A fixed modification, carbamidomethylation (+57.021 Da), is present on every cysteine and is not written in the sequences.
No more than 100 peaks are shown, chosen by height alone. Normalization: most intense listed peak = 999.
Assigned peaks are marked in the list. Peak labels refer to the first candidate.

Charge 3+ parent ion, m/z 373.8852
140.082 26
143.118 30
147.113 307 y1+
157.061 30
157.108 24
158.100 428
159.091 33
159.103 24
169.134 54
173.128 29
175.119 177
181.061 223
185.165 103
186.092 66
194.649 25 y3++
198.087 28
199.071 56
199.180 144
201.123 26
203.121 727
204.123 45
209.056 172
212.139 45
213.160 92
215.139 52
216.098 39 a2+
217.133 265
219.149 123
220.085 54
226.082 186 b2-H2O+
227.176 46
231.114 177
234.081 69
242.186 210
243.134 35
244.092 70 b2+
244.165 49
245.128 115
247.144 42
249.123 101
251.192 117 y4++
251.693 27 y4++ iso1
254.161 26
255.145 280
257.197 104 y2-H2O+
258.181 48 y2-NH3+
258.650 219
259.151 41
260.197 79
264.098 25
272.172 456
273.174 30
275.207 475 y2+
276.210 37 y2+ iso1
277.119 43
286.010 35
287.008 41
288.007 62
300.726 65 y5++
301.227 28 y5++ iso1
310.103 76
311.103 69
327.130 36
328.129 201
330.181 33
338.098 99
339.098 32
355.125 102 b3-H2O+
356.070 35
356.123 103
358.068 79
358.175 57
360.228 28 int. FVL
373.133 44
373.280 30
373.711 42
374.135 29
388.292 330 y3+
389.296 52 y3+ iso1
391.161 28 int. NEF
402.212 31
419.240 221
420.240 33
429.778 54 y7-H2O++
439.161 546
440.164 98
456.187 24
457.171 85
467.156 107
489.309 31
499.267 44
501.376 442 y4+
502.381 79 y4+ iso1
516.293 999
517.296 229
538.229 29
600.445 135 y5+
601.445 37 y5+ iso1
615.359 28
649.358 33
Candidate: ENEFVLIKK
Estimated confidence: strong
PTMs: none
Molecular formula: C52H86N12O15
Calculated mass: 1118.6336 Da
Matched intensity: 24%
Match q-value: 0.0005

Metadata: Taxonomy: Equus caballus. Digest: trypsin. Method used for fragmentation: HCD.